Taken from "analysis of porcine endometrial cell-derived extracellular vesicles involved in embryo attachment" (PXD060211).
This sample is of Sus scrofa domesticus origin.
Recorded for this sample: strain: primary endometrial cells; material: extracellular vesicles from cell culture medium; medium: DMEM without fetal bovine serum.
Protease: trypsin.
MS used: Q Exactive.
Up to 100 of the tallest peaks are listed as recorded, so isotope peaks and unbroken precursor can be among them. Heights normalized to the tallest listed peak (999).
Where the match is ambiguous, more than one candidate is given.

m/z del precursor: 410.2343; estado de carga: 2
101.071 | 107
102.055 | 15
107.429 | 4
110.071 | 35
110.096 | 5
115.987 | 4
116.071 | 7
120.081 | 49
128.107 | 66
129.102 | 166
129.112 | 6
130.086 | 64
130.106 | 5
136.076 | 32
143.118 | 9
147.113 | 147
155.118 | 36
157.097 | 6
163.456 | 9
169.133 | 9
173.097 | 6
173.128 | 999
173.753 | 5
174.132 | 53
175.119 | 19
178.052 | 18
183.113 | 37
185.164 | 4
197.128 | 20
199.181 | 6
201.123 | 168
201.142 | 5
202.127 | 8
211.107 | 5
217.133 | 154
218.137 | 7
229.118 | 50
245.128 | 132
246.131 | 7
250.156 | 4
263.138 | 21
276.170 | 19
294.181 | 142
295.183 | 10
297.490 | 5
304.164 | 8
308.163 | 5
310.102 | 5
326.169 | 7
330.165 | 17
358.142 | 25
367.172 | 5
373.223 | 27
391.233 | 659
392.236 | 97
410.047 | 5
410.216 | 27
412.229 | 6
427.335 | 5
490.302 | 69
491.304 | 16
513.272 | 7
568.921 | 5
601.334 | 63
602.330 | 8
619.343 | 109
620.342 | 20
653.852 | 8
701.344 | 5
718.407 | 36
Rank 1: TVEVPFK
Est. probability: 99%
Alternatives: none in contention
Calculated monoisotopic mass: 818.4538 Da | Cleavages seen: 6 of 6 | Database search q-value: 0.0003 | From protein: GMP reductase (GMPR2, A0A8D1G3T9) | Position in protein: 296-302 | Neutral mass: 818.454 Da | Residues the ladder does not order: none
Peak identities: 147.113 [y1] | 294.181 [y2] | 391.233 [y3] | 490.302 [y4] | 619.343 [y5] | 718.407 [y6] | 201.123 [b2] | 330.165 [b3] | 129.102 [y1-H2O] | 130.086 [y1-NH3] | 276.170 [y2-H2O] | 373.223 [y3-H2O] | 601.334 [y5-H2O] | 183.113 [b2-H2O] | 173.128 [a2] | 169.133 [int(VP-CO)] | 197.128 [int(VP)] | 211.107 [int(VE-H2O)] | 217.133 [int(PF-CO)] | 229.118 [int(VE)] | 245.128 [int(PF)] | 308.163 [int(EVP-H2O)] | 326.169 [int(EVP)] | 102.055 [imm. E] | 120.081 [imm. F] | 130.106 [y1-H2O isotope] | 174.132 [a2 isotope] | 202.127 [b2 isotope] | 218.137 [int(PF-CO) isotope] | 246.131 [int(PF) isotope] | 295.183 [y2 isotope] | 392.236 [y3 isotope] | 491.304 [y4 isotope] | 620.342 [y5 isotope]